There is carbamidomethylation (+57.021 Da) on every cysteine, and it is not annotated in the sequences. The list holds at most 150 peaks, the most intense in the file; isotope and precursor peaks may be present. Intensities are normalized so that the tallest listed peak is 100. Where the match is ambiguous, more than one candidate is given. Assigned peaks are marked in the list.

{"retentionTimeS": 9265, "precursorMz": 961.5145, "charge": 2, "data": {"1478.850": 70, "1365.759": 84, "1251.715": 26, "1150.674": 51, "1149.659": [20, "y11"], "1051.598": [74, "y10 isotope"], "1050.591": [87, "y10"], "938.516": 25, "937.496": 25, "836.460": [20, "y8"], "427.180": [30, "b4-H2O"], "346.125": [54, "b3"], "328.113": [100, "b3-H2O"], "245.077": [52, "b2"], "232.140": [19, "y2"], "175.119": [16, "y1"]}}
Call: DETVLNTVLTAAYSVLGR [fairly high]
Molecular formula: C84H140N22O29
Calculated mass: 1921.0157 Da
Cleavages seen: 7 of 17
Neutral mass: 1921.014 Da
Residues whose order the peaks leave open: D1-E2, V4-T7, L9-T10, A11-L16

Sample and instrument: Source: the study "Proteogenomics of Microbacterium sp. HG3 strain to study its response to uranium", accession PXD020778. The sample was taken from Microbacterium sp. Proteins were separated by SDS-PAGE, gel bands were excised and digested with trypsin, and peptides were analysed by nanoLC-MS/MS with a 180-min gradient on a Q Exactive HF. Experimental condition: strain: HG3. Enzyme: trypsin. These spectra were measured on Q Exactive HF.